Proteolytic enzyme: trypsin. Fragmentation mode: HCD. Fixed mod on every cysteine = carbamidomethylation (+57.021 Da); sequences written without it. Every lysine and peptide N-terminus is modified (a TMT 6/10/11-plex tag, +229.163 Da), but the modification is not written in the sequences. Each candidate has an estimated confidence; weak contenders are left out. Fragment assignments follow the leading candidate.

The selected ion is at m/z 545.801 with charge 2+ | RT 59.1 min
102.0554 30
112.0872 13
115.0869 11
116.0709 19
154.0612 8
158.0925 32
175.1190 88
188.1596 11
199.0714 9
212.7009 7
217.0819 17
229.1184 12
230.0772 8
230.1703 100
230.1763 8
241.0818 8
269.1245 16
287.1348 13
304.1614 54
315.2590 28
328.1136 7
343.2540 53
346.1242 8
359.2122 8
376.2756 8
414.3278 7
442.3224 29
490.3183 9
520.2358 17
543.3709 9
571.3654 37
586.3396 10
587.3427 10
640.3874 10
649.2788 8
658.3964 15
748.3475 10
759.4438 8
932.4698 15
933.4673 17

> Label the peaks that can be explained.
- y1 +R, 175.1190
- y2 +E, 304.1614
- y4 +SE, 520.2358
- y5 +E, 649.2788
- y6 +V, 748.3475
- b1 +L, 343.2540
- b2 +V, 442.3224
- b3 +E, 571.3654
- b4 +S, 658.3964
- y1-17, 158.0925
- y2-17, 287.1348
- b4-18, 640.3874
- a1, 315.2590
- a2, 414.3278
- a3, 543.3709
- int. ES-18, 199.0714
- int. ES, 217.0819
- int. VE, 229.1184
- int. ESE-18, 328.1136
- int. ESE, 346.1242
- immonium E, 102.0554
- immonium R-17, 112.0872
- whole tag, 230.1703

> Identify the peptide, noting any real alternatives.
  LVESEER, almost certain, 99%

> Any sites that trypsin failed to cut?
No missed sites.

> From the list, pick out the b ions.
b1, b2, b3 and b4.